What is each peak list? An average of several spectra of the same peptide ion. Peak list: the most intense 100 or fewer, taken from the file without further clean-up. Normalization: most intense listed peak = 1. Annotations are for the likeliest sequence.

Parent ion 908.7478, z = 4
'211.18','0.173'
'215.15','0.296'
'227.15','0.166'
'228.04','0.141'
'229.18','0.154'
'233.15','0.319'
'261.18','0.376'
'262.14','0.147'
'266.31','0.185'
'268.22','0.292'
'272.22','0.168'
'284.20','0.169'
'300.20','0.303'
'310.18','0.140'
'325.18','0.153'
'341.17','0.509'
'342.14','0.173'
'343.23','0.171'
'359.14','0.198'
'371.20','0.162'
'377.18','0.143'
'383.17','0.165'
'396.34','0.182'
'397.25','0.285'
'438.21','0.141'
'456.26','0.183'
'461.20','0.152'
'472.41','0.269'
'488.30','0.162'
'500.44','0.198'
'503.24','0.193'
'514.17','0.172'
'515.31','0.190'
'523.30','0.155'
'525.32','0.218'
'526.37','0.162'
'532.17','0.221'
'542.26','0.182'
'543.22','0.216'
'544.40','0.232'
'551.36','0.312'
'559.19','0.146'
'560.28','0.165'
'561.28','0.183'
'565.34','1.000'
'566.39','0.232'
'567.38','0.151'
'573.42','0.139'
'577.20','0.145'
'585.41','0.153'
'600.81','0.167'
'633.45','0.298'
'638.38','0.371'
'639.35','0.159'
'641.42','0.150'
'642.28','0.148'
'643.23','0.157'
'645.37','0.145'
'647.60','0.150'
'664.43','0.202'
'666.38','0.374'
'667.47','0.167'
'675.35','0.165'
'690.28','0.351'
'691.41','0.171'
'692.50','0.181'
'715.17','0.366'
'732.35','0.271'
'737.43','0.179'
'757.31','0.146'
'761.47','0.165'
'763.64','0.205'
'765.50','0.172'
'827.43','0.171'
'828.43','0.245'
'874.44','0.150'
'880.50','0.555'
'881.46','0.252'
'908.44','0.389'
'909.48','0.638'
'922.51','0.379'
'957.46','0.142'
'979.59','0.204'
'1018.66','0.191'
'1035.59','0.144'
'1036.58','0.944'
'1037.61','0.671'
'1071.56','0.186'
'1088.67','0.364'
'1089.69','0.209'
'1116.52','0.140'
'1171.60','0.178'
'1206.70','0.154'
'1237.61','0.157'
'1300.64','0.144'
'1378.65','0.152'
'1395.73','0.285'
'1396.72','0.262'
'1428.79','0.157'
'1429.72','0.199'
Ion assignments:
y2	266.31
y3	397.25
y5	565.34
y6	666.38
y7	765.50
y8	880.50
y9	979.59
y10	1036.58
y12	1206.70
y14	1378.65
b2	215.15
b10	1088.67
b13	1428.79
b13^2	715.17
b14^2	763.64
b5-NH3	560.28
y5+i	566.39
y6+i	667.47
y8+i	881.46
y10+i	1037.61
b10+i	1089.69
ID: ITL(+6)QN(deam)GKLNVPENPIIPYIEGDGIGVDVTPAML(+6)K, 50%; or ITL(+6)QNGKLN(deam)VPENPIIPYIEGDGIGVDVTPAML(+6)K, 35%
Protein match: Isocitrate dehydrogenase [NADP] (icd, P08200)
Protein positions: 14-47
Taxon: Escherichia coli

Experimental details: Species: Escherichia coli. How were the ions fragmented? By HCD. The fragment scans are low resolution (about ±0.5 m/z).